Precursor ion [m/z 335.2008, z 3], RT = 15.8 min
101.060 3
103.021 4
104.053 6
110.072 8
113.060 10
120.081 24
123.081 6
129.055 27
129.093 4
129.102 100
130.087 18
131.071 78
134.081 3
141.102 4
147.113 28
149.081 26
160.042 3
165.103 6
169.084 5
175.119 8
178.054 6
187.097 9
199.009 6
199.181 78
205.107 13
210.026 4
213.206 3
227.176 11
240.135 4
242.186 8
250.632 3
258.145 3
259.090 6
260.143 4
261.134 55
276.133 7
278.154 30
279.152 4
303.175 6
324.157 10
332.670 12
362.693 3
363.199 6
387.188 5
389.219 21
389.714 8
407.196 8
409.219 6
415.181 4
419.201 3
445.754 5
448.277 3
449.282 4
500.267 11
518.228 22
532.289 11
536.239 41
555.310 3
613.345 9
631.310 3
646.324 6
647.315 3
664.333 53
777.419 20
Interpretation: LILKEEMK (prob. 99%)
Molecular formula: C45H82N10O13S | Precursor mass error: +2.2 ppm | Explained intensity: 52% | From protein: Actin-binding LIM protein 3 (ABLIM3, O94929) | Observed mass: 1002.581 Da | Residues the ladder does not order: none
Peak identities:
104.053 → Imm-M
129.102 → y1-H2O
130.087 → y1-NH3
147.113 → y1
199.181 → a2
227.176 → b2
240.135 → internal KE-H2O
242.186 → internal LK
258.145 → internal KE
259.090 → internal EE
260.143 → y2-H2O
278.154 → y2
324.157 → y5-NH3++
332.670 → y5++
387.188 → internal KEE
407.196 → y3
445.754 → y7++
518.228 → y4-H2O
536.239 → y4
646.324 → y5-H2O
664.333 → y5
777.419 → y6

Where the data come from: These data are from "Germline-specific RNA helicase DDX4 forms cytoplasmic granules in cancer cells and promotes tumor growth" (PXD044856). Sample: Homo sapiens. The study examines the germline-specific RNA helicase DDX4, which forms cytoplasmic ribonucleoprotein granules in tumors, and identifies its interacting proteins. DDX4 was immunoprecipitated in duplicate and compared with a control IgG immunoprecipitation, followed by LC-MS/MS. The sample: treatment: anti-DDX4 immunoprecipitation; extract: immunoprecipitate. Cleaved with trypsin. For these measurements the instrument was LTQ Orbitrap Elite and fragmentation was done by HCD.